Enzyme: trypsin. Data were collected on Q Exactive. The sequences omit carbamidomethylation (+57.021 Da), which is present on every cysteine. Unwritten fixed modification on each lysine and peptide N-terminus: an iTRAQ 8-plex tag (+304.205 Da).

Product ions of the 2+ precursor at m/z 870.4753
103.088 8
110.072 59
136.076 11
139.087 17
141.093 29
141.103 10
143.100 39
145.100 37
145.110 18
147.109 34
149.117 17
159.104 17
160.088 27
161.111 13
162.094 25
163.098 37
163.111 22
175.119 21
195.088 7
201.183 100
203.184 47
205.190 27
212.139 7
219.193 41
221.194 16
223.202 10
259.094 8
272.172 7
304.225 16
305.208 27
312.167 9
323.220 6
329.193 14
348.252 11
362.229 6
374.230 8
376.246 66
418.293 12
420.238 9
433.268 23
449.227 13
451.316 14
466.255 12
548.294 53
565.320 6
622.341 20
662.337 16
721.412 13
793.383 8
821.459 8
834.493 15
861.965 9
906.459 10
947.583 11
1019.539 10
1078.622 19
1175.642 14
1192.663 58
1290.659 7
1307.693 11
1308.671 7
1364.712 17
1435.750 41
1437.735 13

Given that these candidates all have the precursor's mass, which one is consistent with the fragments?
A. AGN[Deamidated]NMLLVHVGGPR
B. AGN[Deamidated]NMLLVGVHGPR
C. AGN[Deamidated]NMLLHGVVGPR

B fits best. b and y ions matched: 18 for A, 21 for B and 17 for C.

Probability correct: 0.99
Fragment matches:
  175.119 y(1)
  272.172 y(2)
  329.193 y(3)
  466.255 y(4)
  565.320 y(5)
  622.341 y(6)
  721.412 y(7)
  834.493 y(8)
  947.583 y(9)
  1078.622 y(10)
  1192.663 y(11)
  1307.693 y(12)
  1364.712 y(13)
  376.246 b(1)
  433.268 b(2)
  548.294 b(3)
  662.337 b(4)
  793.383 b(5)
  906.459 b(6)
  1019.539 b(7)
  1175.642 b(9)
  312.167 y(3)-NH3
  449.227 y(4)-NH3
  1290.659 y(12)-NH3
  348.252 a(1)
  861.965 prec-NH3^2
  195.088 internal HG
  110.072 Imm-H